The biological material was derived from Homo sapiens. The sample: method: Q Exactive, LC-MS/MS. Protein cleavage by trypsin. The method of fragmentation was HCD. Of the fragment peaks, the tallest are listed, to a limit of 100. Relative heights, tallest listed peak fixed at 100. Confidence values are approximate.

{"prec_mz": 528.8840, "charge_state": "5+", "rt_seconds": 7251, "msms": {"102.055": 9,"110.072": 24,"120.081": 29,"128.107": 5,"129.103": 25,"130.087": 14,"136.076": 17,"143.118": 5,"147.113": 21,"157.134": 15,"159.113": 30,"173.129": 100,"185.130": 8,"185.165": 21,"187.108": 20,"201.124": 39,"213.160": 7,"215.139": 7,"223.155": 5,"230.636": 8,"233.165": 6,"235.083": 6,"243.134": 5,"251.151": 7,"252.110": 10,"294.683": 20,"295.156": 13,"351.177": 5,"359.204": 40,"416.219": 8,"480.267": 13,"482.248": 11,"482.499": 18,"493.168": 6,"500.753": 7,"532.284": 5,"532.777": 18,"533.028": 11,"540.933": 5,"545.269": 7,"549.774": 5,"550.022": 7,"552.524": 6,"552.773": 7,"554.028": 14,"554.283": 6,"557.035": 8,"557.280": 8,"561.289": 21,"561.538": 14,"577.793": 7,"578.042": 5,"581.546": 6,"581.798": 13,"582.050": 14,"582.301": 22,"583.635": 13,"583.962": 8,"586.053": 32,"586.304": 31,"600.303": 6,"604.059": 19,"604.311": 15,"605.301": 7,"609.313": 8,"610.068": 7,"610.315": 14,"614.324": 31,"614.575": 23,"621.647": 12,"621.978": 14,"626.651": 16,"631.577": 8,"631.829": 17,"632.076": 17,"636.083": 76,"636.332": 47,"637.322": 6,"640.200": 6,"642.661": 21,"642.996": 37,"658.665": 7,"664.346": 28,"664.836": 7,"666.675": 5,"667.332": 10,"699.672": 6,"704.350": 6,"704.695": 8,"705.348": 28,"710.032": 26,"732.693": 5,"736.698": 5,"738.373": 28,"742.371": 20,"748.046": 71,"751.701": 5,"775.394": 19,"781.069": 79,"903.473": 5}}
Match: VSIVNHLEFLRDEELEERREK
Reliability: very high, 99%
PTMs: none; Formula: C114H186N34O38; Mass error: +6.4 ppm; Matched intensity: 32%; Protein's organism: Homo sapiens
Ion assignments:
m/z 102.055: imm E
m/z 110.072: imm H
m/z 120.081: imm F
m/z 129.103: y1-H2O
m/z 130.087: y1-NH3
m/z 147.113: y1
m/z 159.113: a2
m/z 187.108: b2
m/z 294.683: y4++
m/z 351.177: VNH internal
m/z 359.204: y5++
m/z 480.267: y7++
m/z 532.284: FLRD internal
m/z 561.289: b14+++
m/z 583.635: y13+++
m/z 600.303: y9-H2O++
m/z 609.313: y9++
m/z 626.651: y14+++
m/z 664.346: y15+++
m/z 710.032: y16+++
m/z 748.046: y17+++
m/z 781.069: y18+++